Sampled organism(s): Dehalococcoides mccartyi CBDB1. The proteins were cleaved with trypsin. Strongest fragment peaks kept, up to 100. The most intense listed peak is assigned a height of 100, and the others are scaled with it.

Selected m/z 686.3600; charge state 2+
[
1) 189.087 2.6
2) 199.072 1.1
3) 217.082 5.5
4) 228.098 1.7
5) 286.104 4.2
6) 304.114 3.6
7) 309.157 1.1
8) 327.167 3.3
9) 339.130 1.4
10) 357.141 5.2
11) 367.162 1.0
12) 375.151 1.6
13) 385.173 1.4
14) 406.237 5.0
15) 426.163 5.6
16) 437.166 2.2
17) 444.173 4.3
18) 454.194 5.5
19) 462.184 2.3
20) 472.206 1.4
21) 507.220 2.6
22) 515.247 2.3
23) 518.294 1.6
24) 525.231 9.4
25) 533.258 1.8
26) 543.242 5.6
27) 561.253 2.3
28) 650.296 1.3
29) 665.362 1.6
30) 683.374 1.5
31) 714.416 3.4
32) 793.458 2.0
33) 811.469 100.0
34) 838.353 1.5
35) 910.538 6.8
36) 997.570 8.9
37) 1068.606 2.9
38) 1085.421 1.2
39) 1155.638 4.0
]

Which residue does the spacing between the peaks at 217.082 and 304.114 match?
A gap of 87.032 fits serine (S), residue mass 87.032.

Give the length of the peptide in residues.
14 amino acid residues.

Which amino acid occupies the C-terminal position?
Lysine (K).

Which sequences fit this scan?
1. SESASVPPVAQTAK (prob. 0.99)

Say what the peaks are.
y8 811.469; y10 997.570; y9 910.538; b6-H2O 543.242; b2 217.082; b4-H2O 357.141; y8 2+ 406.237; b5-H2O 444.173; b3-H2O 286.104; y12 1155.638; b3 304.114; y7 714.416; y11 1068.606; a2 189.087; b6 561.253; b5 462.184; y8-H2O 793.458; a6 533.258; y5 518.294; b4 375.151; b2-H2O 199.072

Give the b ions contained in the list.
b2, b3, b4, b5 and b6.

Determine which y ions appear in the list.
y5, y7, y8, y9, y10, y11 and y12.

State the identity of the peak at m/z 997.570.
That's y10 at m/z 997.570, in other words the last 10 residues (SVPPVAQTAK), charge 1+.

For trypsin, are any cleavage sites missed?
Zero missed sites.